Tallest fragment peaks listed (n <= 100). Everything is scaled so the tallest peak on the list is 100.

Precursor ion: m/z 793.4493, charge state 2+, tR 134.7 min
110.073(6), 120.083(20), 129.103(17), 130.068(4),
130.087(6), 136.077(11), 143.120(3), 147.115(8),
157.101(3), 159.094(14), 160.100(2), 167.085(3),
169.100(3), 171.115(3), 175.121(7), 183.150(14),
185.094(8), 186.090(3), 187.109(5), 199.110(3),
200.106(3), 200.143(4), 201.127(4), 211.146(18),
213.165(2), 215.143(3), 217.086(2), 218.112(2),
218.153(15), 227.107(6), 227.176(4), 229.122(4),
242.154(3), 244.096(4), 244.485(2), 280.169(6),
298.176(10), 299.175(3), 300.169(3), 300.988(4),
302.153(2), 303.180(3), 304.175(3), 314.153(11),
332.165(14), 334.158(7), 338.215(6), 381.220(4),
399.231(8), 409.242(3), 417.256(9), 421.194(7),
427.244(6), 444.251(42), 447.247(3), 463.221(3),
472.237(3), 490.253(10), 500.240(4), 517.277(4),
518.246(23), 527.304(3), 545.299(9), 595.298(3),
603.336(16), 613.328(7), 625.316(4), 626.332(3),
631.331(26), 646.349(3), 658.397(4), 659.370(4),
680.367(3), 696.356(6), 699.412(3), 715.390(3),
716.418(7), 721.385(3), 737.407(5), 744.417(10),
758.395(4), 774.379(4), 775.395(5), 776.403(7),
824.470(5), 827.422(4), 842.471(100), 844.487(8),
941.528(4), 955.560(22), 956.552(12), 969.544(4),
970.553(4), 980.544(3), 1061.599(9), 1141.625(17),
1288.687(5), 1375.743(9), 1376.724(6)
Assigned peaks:
- 147.115: y1+ +K
- 218.153: y2+ +A
- 444.251: y4+ +PE
- 545.299: y5+ +T
- 842.471: y8+ +PSL
- 955.560: y9+ +I
- 1141.625: y10+ +W
- 1375.743: y12+ +SF
- 211.146: b2+ +LP
- 298.176: b3+ +S
- 631.331: b5+ +FW
- 744.417: b6+ +I
- 129.103: y1-H2O+
- 130.087: y1-NH3+
- 200.143: y2-H2O+
- 201.127: y2-NH3+
- 824.470: y8-H2O+
- 280.169: b3-H2O+
- 427.244: b4-H2O+
- 613.328: b5-H2O+
- 183.150: a2+
- 603.336: a5+
- 716.418: a6+
- 167.085: int PS-H2O
- 171.115: int TP-CO
- 185.094: int PS
- 199.110: int TP
- 215.143: int LT
- 227.107: int PE
- 314.153: int PSF-H2O
- 332.165: int PSF
- 334.158: int FW
- 399.231: int PSLT
- 421.194: int SFW
- 447.247: int FWI
- 518.246: int PSFW
- 120.083: imm. F
- 159.094: imm. W
- 160.100: imm. W isotope
Top hit: LPSFWIPSLTPEAK (near certain)
Mass error: +18.2 ppm | Cleavages seen: 9 of 13 | Measured neutral mass: 1584.884 Da | Order not shown by the fragments: L1-P2, P7-L9, P11-E12

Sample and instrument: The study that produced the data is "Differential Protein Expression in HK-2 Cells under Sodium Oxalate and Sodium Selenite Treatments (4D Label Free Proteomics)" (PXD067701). Source species: Homo sapiens. Experimental condition: strain: HK-2; material: cells; treatment: sodium oxalate. Peptides were generated by digestion with trypsin. Run on Q Exactive, fragmented with HCD.